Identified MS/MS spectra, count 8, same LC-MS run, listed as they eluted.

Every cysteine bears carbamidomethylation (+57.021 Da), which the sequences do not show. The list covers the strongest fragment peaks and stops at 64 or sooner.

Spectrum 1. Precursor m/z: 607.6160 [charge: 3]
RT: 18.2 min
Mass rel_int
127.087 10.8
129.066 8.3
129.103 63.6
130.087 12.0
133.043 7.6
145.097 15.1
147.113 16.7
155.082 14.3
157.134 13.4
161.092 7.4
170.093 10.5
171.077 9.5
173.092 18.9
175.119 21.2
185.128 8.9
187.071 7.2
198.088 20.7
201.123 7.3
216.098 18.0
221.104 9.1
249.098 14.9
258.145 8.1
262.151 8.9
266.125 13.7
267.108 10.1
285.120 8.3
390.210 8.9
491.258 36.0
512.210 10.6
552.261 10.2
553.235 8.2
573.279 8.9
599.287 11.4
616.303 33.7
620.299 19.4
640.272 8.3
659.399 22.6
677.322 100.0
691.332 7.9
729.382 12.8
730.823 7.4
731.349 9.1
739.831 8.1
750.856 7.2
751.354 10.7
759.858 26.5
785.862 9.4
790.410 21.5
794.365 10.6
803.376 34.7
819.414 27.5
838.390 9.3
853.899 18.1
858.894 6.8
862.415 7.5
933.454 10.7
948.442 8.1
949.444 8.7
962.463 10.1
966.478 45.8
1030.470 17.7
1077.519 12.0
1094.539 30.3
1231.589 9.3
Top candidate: [Carbamyl]-ATSGTEHQFCGGRLEK, 0.99
Peak annotations:
y(1)-H2O 129.103
y(1)-NH3 130.087
imm C(cam) 133.043
y(1) 147.113
b(2)-H2O 198.088
b(2) 216.098
y(2)-H2O 258.145
b(3)-H2O 285.120
y(10)²⁺ 616.303
y(12)²⁺ 731.349
y(13)-H2O²⁺ 750.856
y(13)-H2O²⁺+i 751.354
y(13)²⁺ 759.858
y(14)-H2O²⁺ 794.365
y(14)²⁺ 803.376
y(7) 819.414
y(15)²⁺ 853.899
y(8) 966.478
y(9)-NH3 1077.519
y(9) 1094.539
y(10) 1231.589

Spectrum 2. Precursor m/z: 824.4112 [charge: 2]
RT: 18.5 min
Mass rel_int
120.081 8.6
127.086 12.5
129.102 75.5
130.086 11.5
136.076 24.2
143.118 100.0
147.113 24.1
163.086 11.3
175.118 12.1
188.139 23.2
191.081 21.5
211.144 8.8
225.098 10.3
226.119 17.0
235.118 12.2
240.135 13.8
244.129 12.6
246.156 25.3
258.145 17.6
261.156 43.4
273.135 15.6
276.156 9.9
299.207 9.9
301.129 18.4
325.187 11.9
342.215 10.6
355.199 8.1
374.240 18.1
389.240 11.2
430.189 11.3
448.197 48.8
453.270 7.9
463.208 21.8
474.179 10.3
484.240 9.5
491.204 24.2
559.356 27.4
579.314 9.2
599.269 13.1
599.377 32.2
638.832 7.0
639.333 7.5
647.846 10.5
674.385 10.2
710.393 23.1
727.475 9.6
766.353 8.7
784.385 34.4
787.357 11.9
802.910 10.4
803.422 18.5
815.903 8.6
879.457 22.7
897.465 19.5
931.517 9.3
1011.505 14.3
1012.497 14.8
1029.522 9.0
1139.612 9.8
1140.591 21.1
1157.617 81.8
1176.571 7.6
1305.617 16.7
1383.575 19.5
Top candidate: [Carbamyl]-FYHPEKEDGKLNK, 0.99
Peak annotations:
imm F 120.081
y(1)-H2O 129.102
y(1)-NH3 130.086
imm Y 136.076
y(1) 147.113
a(1) 163.086
b(1) 191.081
y(2)-NH3 244.129
y(2) 261.156
int. GKL 299.207
int. PEK 355.199
y(3) 374.240
a(3) 463.208
int. PEKE 484.240
b(3) 491.204
y(5) 559.356
y(10)²⁺ 579.314
int. PEKED 599.269
y(11)-H2O²⁺ 638.832
y(11)-NH3²⁺ 639.333
y(11)²⁺ 647.846
y(6) 674.385
y(7) 803.422
precursor-NH3²⁺ 815.903
y(8) 931.517
y(10)-H2O 1139.612
y(10)-NH3 1140.591
y(10) 1157.617

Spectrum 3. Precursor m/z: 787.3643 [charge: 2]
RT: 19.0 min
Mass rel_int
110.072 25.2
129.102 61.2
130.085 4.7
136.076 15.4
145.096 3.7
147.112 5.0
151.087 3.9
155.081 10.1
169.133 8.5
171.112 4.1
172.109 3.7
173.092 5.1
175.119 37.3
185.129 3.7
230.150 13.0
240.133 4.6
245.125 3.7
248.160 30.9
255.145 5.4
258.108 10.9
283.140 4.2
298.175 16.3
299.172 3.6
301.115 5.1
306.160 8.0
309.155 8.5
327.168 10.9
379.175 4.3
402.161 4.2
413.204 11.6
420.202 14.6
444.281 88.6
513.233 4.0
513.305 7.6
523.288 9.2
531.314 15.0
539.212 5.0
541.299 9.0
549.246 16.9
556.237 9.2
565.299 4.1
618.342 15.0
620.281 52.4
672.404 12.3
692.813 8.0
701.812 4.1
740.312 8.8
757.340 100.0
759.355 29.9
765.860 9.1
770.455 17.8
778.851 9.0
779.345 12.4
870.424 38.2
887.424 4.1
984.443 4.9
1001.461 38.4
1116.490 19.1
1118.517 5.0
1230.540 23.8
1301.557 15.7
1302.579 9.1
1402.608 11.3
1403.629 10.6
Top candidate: [Carbamyl]-KTANDMIHAENMR, 0.99
Peak annotations:
imm H 110.072
int. TA-CO 145.096
int. TA-H2O 155.081
b(1) 172.109
int. TA 173.092
y(1) 175.119
b(2)-H2O 255.145
int. AND 301.115
y(2) 306.160
b(3)-NH3 327.168
y(6)²⁺ 379.175
int. TAND 402.161
y(3) 420.202
y(4) 549.246
b(5)-NH3 556.237
y(5) 620.281
y(12)-H2O²⁺ 692.813
y(12)²⁺ 701.812
y(6)-NH3 740.312
y(6) 757.340
precursor-NH3²⁺ 778.851
y(7) 870.424
y(8)-NH3 984.443
y(8) 1001.461
y(9) 1116.490
y(10) 1230.540
y(11) 1301.557
y(12) 1402.608

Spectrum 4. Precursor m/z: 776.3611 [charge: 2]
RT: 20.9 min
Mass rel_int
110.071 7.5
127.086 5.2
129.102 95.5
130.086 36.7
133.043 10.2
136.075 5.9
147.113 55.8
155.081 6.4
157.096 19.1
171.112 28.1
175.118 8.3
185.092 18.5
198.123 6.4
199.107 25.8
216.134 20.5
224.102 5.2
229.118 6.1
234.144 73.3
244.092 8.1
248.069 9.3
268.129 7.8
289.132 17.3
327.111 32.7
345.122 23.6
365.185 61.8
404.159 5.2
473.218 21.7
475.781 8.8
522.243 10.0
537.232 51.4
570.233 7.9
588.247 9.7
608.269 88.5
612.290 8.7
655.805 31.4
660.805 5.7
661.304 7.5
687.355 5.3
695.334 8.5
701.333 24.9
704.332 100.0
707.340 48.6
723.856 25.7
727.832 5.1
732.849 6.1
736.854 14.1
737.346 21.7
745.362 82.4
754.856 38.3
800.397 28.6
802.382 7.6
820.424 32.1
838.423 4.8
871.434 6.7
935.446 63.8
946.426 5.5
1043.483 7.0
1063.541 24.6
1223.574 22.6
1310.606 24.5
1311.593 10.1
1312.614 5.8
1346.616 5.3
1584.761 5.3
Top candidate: [Carbamyl]-TPSCKDIVAGDMSK, 0.99
Peak annotations:
y(1)-H2O 129.102
y(1)-NH3 130.086
imm C(cam) 133.043
y(1) 147.113
int. PS-CO 157.096
int. VA 171.112
int. PS 185.092
y(2)-H2O 216.134
b(2)-H2O 224.102
int. DI 229.118
y(2) 234.144
int. AGD 244.092
int. SC 248.069
int. CK 289.132
int. PSC-H2O 327.111
int. PSC 345.122
y(3) 365.185
int. CKD 404.159
int. PSCK 473.218
y(5) 537.232
int. PSCKD 588.247
y(6) 608.269
y(11)²⁺ 612.290
y(12)²⁺ 655.805
y(13)-H2O²⁺ 695.334
y(13)²⁺ 704.332
y(7) 707.340
y(8) 820.424
y(9) 935.446
y(10) 1063.541
y(11) 1223.574
y(12) 1310.606

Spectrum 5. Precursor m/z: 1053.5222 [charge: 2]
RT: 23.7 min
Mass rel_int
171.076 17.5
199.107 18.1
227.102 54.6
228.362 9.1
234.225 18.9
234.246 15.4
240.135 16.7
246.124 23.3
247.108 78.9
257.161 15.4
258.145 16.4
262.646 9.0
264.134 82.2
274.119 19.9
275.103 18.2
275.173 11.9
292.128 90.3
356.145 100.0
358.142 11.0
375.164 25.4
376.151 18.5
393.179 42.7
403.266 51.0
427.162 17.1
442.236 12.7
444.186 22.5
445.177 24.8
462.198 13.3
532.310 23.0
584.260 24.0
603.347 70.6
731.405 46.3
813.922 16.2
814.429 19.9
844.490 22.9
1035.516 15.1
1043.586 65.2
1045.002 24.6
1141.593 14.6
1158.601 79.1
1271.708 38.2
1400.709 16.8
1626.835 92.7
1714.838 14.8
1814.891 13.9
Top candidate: QYTSPEEIDAQLQAEKQK, 0.99
Peak annotations:
int. PE-CO 199.107
int. PE 227.102
y(2)-H2O 257.161
y(2)-NH3 258.145
a(2) 264.134
b(2)-H2O 274.119
b(2)-NH3 275.103
y(2) 275.173
b(2) 292.128
int. PEE 356.145
b(3)-H2O 375.164
b(3)-NH3 376.151
b(3) 393.179
y(3) 403.266
b(4)-H2O 462.198
y(4) 532.310
int. PEEID 584.260
y(5) 603.347
y(6) 731.405
y(14)²⁺ 813.922
y(14)²⁺+i 814.429
y(7) 844.490
y(9) 1043.586
precursor-NH3²⁺ 1045.002
y(10)-NH3 1141.593
y(10) 1158.601
y(11) 1271.708
y(14) 1626.835

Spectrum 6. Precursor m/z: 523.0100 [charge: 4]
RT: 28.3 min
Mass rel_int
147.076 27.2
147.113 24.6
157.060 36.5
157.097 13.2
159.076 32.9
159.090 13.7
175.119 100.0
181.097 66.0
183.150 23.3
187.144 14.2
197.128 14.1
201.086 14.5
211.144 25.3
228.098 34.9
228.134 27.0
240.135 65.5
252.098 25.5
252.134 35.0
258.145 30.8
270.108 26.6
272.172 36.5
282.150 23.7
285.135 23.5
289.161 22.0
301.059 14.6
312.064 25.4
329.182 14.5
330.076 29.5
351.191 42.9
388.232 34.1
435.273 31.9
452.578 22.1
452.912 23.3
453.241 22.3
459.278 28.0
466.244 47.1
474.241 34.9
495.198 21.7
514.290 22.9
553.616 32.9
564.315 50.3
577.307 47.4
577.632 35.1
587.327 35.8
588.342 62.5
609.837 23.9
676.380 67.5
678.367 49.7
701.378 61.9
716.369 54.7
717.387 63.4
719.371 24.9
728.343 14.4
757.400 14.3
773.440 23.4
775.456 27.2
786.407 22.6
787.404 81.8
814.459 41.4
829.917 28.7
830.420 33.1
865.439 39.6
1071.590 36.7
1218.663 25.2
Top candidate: [Carbamyl]-ASSAASSEHFEKLHEIFR, 0.99
Peak annotations:
y(1) 175.119
y(5)²⁺ 351.191
y(3) 435.273
y(10)³⁺ 452.578
y(10)³⁺+i 452.912
y(13)³⁺ 553.616
y(4) 564.315
y(9)²⁺ 609.837
y(10)²⁺ 678.367
y(5) 701.378
y(12)²⁺ 786.407
y(6) 814.459
y(13)²⁺ 829.917
y(13)²⁺+i 830.420
y(14)²⁺ 865.439
y(8) 1071.590
y(9) 1218.663

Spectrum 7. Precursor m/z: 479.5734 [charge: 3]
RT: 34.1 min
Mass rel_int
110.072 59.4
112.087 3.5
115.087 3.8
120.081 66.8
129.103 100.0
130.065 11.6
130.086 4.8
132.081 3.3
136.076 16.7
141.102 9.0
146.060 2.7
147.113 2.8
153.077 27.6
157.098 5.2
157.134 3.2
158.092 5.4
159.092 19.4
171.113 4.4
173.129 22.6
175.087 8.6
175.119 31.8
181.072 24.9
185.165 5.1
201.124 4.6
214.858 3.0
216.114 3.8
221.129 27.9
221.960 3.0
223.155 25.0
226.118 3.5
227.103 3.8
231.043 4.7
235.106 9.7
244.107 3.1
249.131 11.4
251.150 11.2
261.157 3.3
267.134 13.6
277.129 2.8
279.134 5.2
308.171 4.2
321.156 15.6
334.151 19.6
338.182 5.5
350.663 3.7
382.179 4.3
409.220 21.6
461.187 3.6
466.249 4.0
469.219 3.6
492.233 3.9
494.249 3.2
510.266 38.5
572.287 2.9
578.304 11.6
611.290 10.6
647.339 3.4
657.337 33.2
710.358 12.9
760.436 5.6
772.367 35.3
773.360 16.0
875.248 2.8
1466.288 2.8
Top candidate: [Carbamyl]-HIGWKDFTAYR, 0.95 or HIGWK[Carbamyl]DFTAYR, 0.05
The doubt is over which residue is modified.
Peak annotations (best match):
imm H 110.072
imm R-NH3 112.087
imm F 120.081
imm Y 136.076
a(1) 153.077
y(1)-NH3 158.092
imm W 159.092
int. IG 171.113
y(1) 175.119
b(1) 181.072
int. GW-CO 216.114
int. AY 235.106
int. GW 244.107
y(2)-NH3 321.156
y(2) 338.182
b(6)-NH3²⁺ 382.179
y(3) 409.220
y(4) 510.266
y(9)²⁺ 572.287
b(5)-H2O 647.339
y(5) 657.337
y(6) 772.367

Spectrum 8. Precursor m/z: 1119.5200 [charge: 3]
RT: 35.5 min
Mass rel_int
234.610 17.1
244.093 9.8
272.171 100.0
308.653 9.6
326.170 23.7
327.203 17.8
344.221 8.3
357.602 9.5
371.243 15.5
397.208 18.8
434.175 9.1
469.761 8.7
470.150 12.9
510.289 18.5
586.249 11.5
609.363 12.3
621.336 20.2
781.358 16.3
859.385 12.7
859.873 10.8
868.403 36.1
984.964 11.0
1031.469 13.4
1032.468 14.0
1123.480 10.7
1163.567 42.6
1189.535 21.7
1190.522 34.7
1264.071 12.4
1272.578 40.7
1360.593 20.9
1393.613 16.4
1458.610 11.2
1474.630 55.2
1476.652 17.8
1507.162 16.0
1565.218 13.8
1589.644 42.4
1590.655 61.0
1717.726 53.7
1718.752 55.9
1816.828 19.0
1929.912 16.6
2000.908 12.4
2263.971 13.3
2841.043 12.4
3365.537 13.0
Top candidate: VQVQDNEGCPVEALVKDNGNGTYSCSYVPR via the M+1 peak, 0.90
Peak annotations:
int. QD 244.093
y(2) 272.171
int. PVE 326.170
b(3) 327.203
y(3) 371.243
int. PVEA 397.208
int. PVEAL 510.289
int. PVEALV 609.363
y(5) 621.336
y(6) 781.358
y(15)²⁺ 859.385
y(7) 868.403
y(8) 1031.469
y(8)+i 1032.468
y(21)²⁺ 1163.567
y(10) 1189.535
y(12) 1360.593
y(25)²⁺ 1393.613
y(13) 1474.630
y(14) 1589.644
y(14)+i 1590.655
y(15) 1717.726
y(16) 1816.828
y(17) 1929.912

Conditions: This sample is of Homo sapiens origin. Conditions of this sample: material: lung tissue; clinical group: lung squamous cell carcinoma tumor; method: label-free LC-MS/MS, Q Exactive, basic reversed-phase fractionation; fraction: bRPLC fraction 04. Digestion: trypsin. Fragmentation | HCD.